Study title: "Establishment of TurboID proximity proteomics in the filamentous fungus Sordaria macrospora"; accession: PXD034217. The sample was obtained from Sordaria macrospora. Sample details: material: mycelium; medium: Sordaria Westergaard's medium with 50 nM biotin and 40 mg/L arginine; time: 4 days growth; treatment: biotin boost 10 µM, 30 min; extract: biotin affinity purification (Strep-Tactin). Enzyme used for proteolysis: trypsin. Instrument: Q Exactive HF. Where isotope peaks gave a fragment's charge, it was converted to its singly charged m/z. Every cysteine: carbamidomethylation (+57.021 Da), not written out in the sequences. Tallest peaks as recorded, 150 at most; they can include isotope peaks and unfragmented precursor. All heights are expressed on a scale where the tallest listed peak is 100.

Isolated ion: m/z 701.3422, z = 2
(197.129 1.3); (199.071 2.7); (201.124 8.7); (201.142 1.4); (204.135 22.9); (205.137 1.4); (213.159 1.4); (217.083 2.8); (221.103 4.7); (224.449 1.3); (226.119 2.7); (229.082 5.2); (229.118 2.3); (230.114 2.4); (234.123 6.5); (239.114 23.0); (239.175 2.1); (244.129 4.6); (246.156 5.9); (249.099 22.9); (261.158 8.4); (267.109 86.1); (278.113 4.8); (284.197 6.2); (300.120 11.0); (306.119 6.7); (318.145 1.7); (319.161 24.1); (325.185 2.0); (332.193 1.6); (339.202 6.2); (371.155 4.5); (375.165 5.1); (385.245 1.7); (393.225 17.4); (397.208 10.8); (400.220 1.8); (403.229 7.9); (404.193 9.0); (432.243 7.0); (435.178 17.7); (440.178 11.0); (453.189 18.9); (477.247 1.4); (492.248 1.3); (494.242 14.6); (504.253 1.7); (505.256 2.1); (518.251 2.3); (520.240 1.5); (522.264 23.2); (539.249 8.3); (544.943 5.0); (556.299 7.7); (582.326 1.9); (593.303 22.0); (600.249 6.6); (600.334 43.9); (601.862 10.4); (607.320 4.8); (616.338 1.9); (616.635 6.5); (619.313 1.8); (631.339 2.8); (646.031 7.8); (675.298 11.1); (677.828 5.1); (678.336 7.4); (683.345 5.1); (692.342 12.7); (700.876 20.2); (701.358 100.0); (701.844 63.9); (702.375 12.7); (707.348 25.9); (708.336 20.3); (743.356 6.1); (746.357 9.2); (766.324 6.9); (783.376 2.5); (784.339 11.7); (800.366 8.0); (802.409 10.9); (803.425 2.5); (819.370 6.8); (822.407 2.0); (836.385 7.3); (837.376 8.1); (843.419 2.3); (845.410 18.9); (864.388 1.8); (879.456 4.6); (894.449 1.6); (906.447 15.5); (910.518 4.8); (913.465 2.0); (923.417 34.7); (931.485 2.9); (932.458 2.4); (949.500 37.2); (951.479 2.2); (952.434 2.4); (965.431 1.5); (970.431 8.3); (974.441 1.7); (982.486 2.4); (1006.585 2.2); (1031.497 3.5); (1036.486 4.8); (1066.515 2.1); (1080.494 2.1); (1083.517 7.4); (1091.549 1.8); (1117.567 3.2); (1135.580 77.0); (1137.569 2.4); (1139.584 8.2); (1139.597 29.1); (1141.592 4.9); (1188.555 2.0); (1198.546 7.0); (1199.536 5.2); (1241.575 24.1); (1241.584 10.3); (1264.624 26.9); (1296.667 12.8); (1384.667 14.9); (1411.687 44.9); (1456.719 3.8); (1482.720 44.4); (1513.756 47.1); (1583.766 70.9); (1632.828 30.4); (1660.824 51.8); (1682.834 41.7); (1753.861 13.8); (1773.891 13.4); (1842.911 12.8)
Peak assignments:
204.135  y2
319.161  y3
432.243  y4
600.334  y6
949.500  y9
1135.580  y10
1264.624  y11
267.109  b2
453.189  b3
600.249  b4
970.431  b8
1083.517  b9
1198.546  b10
582.326  y6-H2O
931.485  y9-H2O
932.458  y9-NH3
1117.567  y10-H2O
249.099  b2-H2O
435.178  b3-H2O
784.339  b6-H2O
952.434  b8-H2O
239.114  a2
692.342  precursor-H2O++
397.208  internal PAID
205.137  y2 isotope
Putative IDs:
- HEWFTTPAIDGK (confidence 99%)
Elemental formula: C65H92N16O19 | Explained intensity: 28% | Protein: Leukotriene A-4 hydrolase homolog (SMACR_09169, A0A8S9A0X3) | Organism: Sordaria macrospora